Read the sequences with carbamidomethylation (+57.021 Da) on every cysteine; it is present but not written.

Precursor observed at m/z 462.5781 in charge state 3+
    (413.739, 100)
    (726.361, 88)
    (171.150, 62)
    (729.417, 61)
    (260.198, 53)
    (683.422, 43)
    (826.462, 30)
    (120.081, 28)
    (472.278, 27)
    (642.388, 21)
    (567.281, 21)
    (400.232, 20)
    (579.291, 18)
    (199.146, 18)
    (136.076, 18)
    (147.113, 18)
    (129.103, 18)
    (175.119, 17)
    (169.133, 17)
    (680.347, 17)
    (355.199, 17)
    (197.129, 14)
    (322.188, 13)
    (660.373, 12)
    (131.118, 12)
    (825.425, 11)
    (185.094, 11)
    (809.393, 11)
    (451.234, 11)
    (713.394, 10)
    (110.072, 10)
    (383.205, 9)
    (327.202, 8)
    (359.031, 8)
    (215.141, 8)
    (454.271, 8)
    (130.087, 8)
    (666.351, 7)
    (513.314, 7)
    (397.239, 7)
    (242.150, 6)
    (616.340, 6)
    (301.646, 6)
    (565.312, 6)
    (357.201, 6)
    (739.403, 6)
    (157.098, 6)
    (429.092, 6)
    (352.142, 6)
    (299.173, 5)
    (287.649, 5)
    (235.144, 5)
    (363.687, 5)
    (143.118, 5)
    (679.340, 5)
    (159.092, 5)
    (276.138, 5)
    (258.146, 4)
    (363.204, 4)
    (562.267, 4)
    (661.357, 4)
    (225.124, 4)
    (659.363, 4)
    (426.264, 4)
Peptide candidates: none found

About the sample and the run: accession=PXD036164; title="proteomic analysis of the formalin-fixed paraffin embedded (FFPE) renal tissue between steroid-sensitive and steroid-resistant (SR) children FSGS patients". organism=Homo sapiens. Peptides were produced with trypsin as the protease. Mass spectrometer Q Exactive HF, fragmentation HCD.